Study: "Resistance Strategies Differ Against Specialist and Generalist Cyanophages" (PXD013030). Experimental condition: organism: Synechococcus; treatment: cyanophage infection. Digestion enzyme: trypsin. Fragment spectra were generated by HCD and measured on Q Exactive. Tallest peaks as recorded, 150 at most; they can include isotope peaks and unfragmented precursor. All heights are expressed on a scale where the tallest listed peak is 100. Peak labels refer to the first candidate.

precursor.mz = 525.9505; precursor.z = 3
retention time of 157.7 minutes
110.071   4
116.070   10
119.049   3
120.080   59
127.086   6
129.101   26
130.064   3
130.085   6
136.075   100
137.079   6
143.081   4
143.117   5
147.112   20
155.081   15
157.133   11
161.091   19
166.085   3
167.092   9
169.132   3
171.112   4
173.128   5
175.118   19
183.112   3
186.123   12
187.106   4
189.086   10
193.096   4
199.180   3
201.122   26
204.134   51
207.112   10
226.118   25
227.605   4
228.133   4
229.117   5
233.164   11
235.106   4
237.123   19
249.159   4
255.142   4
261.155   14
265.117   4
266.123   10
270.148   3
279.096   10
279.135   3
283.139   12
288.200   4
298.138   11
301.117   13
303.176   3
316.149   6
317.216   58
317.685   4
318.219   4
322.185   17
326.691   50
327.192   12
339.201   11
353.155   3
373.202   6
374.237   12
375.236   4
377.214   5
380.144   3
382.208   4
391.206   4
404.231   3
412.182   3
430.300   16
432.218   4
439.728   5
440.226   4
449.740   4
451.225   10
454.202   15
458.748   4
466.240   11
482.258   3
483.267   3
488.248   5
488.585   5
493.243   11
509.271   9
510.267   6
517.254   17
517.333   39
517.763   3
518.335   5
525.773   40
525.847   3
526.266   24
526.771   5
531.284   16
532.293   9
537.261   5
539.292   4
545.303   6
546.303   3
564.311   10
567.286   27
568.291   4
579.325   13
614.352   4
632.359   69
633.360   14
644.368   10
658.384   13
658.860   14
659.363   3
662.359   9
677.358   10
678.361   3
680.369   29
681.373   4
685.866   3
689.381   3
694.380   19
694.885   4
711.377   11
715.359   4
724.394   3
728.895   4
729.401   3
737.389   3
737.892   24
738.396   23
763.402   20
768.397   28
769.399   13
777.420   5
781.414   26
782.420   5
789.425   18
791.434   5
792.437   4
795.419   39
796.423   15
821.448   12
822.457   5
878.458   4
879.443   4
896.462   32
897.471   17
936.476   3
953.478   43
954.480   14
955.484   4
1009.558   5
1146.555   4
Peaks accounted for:
147.112	y1 +K
204.134	y2 +G
317.216	y3 +L
430.300	y4 +I
517.333	y5 +S
632.359	y6 +D
795.419	y7 +Y
896.462	y8 +T
1009.558	y9 +L
658.860	y11(2+) +H[Carbamidomethyl]L
694.380	y12(2+) +A
737.892	y13(2+) +S
189.086	b2 +TS
454.202	b4 +AH[Carbamidomethyl]
227.605	b4(2+)
567.286	b5 +L
680.369	b6 +L
781.414	b7 +T
715.359	b13(2+)
129.101	y1-18
130.085	y1-17
186.123	y2-18
187.106	y2-17
614.352	y6-18
878.458	y8-18
879.443	y8-17
439.728	y8-18(2+)
685.866	y12-17(2+)
728.895	y13-18(2+)
662.359	b6-18
763.402	b7-18
382.208	b7-18(2+)
161.091	a2
539.292	a5
143.117	int LG-28
171.112	int LG
173.128	int SI-28
183.112	int SI-18
201.122	int SI
237.123	int TY-28
265.117	int TY
266.123	int AH[Carbamidomethyl]
279.096	int YD
298.138	int DSI-18
316.149	int DSI
353.155	int SAH[Carbamidomethyl]
380.144	int TYD
466.240	int SAH[Carbamidomethyl]L
110.071	immonium H
136.075	immonium Y
137.079	immonium Y 13C
318.219	y3 13C
440.226	y8-18(2+) 13C
518.335	y5 13C
568.291	b5 13C
633.360	y6 13C
659.363	y11(2+) 13C
681.373	b6 13C
694.885	y12(2+) 13C
729.401	y13-18(2+) 13C
738.396	y13(2+) 13C
782.420	b7 13C
796.423	y7 13C
897.471	y8 13C
Top hit: TSAH[Carbamidomethyl]LLTYDSILGK
How sure: 90%
Could also be: none
Mods: carbamidomethylation on H4 | Molecular formula: C70H114N18O23 | Share of listed intensity explained: 54% | Bond coverage: 13 of 13 | Neutral mass: 1574.830 Da | Residues whose order the peaks leave open: none